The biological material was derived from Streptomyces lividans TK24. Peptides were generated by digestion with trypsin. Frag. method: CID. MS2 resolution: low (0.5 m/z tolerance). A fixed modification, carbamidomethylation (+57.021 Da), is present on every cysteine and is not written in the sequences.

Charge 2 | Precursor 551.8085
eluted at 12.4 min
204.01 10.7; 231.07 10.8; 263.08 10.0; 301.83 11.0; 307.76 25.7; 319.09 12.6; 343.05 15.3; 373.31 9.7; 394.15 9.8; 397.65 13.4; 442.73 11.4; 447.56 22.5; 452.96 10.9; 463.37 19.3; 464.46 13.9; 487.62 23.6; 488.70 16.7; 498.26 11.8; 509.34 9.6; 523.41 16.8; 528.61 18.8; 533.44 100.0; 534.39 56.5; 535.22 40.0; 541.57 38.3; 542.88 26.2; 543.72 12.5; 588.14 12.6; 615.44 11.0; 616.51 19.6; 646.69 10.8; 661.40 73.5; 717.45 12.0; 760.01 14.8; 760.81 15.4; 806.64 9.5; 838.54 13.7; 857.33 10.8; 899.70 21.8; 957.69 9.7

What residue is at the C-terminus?
Residue: lysine (K).

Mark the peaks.
661.40: y6
541.57: b6
542.88: precursor-H2O(2+)
447.56: y4
899.70: b9
523.41: b6-H2O
319.09: y3
204.01: y2

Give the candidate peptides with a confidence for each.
{"TGALVVDKDGK": "98%"}

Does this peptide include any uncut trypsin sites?
The chain stayed uncut after K8, which makes 1.

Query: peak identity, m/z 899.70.
The peak at m/z 899.70 belongs to b9, i.e. the first 9 residues (TGALVVDKD), charge 1+.